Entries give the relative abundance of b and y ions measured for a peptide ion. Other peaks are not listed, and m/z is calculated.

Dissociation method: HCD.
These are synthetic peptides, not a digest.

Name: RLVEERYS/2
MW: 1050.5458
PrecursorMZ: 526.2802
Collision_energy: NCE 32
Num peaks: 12
106.050 70 y1
269.113 130 y2
369.261 210 b3
392.227 999 b6++
425.214 250 y3
473.759 240 b7++
498.303 719 b4
554.257 460 y4
627.346 380 b5
683.299 100 y5
782.368 420 y6
895.452 380 y7

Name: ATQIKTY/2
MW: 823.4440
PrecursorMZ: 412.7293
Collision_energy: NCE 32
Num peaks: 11
173.092 579 b2
182.081 480 y1
283.129 470 y2
301.151 70 b3
377.211 40 y6++
411.224 999 y3
414.235 40 b4
524.308 480 y4
643.377 60 b6
652.366 230 y5
753.414 70 y6

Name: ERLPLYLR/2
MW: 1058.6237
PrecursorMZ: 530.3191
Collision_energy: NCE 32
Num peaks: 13
175.119 629 y1
286.151 240 b2
288.203 60 y2
331.205 160 y5++
386.721 20 b6++
451.266 130 y3
465.798 999 y7++
564.350 90 y4
609.372 290 b5
661.403 859 y5
772.435 460 b6
774.487 509 y6
885.519 300 b7

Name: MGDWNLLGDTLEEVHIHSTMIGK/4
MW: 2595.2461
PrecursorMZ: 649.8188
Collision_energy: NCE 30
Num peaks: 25
147.113 30 y1
189.069 20 b2
204.134 190 y2
304.096 40 b3
317.218 70 y3
448.259 30 y4
512.274 100 y9++
561.808 70 y10++
604.218 250 b5
626.329 110 y11++
636.339 110 y6
690.851 400 y12++
717.302 420 b6
747.393 250 y13++
773.397 210 y7
797.917 180 y14++
830.387 40 b7
855.430 170 y15++
883.941 999 y16++
886.482 110 y8
940.483 190 y17++
1002.435 20 b9
1023.540 160 y9
1251.651 30 y11
1380.694 20 y12

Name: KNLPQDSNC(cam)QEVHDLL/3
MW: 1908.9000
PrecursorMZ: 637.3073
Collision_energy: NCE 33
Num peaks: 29
132.102 519 y1
227.145 10 b4++
243.145 180 b2
245.186 60 y2
291.174 40 b5++
348.687 40 b6++
356.229 999 b3
392.203 30 b7++
449.225 50 b8++
453.282 100 b4
497.272 380 y4
529.240 60 b9++
581.341 160 b5
596.340 130 y5
657.791 20 b11++
696.367 210 b6
725.383 110 y6
775.854 20 b13++
777.846 40 y13++
783.400 80 b7
833.368 160 b14++
834.388 80 y14++
853.441 50 y7
889.910 20 b15++
897.442 90 b8
1013.472 50 y8
1057.473 20 b9
1127.515 20 y9
1214.547 10 y10

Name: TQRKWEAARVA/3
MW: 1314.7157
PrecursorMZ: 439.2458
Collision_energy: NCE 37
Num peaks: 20
189.123 40 y2
230.114 60 b2
345.224 80 y3
350.698 110 b5++
386.215 100 b3
415.219 30 b6++
416.262 410 y4
450.738 20 b7++
465.761 10 y8++
486.257 10 b8++
487.299 999 y5
514.310 280 b4
543.812 230 y9++
564.307 30 b9++
607.841 310 y10++
616.341 779 y6
700.389 60 b5
802.421 180 y7
829.432 20 b6
930.516 50 y8

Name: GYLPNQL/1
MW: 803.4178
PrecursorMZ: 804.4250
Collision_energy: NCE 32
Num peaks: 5
221.092 140 b2
260.160 310 y2
374.203 200 y3
471.256 999 y4
584.340 120 y5